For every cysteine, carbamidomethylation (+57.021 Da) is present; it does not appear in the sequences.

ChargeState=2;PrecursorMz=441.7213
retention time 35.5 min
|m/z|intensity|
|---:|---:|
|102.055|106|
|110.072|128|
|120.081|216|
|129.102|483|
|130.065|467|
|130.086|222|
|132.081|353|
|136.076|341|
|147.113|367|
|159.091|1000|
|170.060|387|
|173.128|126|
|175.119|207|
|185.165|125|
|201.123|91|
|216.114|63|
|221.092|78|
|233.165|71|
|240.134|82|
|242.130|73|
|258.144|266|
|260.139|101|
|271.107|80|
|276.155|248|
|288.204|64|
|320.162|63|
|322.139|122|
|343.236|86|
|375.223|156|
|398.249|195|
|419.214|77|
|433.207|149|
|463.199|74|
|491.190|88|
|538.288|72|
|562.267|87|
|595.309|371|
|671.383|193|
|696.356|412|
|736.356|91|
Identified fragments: y1 +K = 147.113, y2 +E = 276.155, y3 +V = 375.223, y4 +Y = 538.288, y5 +G = 595.309, y6 +T = 696.356, y1-H2O = 129.102, y1-NH3 = 130.086, y2-H2O = 258.144, a2 = 260.139, prec-NH3 2+ = 433.207, internal GY = 221.092, internal GYV = 320.162, internal TGY = 322.139, imm. E = 102.055, imm. Y = 136.076, imm. W = 159.091
Peptide candidates: {"WTGYVEK": "very high"}
Modifications: none; Molecular formula: C42H59N9O12; Calculated mass: 881.4283 Da; Bonds covered: 6 of 6; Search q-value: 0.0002; Measured neutral mass: 881.428 Da; Stretches of unproven order: none

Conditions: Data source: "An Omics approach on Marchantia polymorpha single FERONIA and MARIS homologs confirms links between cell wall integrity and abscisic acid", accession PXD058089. Sample from Marchantia polymorpha. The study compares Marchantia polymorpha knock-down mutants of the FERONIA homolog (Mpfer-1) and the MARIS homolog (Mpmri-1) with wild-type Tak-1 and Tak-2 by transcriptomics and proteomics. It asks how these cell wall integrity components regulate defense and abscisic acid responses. Experimental condition: run type: fraction series; material: thallus with rhizoids; pooled conditions: Tak-1, Tak-2, Mpfer-1, Mpmri-1; extract: strong cation exchange fractionation; fraction: SCX fraction 8. Proteins were digested with trypsin. The instrument was Q Exactive Plus, and the fragmentation method was HCD.